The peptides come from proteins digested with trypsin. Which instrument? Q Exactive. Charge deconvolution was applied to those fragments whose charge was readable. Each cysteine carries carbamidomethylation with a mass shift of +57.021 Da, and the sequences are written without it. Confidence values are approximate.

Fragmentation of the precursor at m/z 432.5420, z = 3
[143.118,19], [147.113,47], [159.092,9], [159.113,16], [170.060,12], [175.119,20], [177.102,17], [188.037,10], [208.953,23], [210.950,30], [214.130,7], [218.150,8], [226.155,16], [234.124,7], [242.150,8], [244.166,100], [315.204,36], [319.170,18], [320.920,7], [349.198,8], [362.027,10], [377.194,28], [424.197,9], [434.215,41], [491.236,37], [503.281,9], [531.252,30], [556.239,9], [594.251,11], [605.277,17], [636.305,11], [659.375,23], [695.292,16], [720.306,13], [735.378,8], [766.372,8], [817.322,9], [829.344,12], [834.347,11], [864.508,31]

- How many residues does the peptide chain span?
  It has 12 residues.

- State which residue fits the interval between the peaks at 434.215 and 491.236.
  They sit 57.021 apart, and that matches glycine (G) (residue mass 57.021).

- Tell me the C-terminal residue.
  K, that is, lysine.

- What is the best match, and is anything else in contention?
  RGYGGNDNFAPK (confident, 99%)

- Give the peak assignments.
  244.166: y2, 147.113: y1, 434.215: b4, 491.236: b5, 315.204: y3, 377.194: b3, 605.277: b6, 226.155: y2-H2O, 720.306: b7, 834.347: b8, 817.322: b8-NH3, 349.198: a3, 214.130: b2

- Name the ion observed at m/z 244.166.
  The peak at m/z 244.166 is the ion y2, which here means the last 2 residues (PK), charge 1+.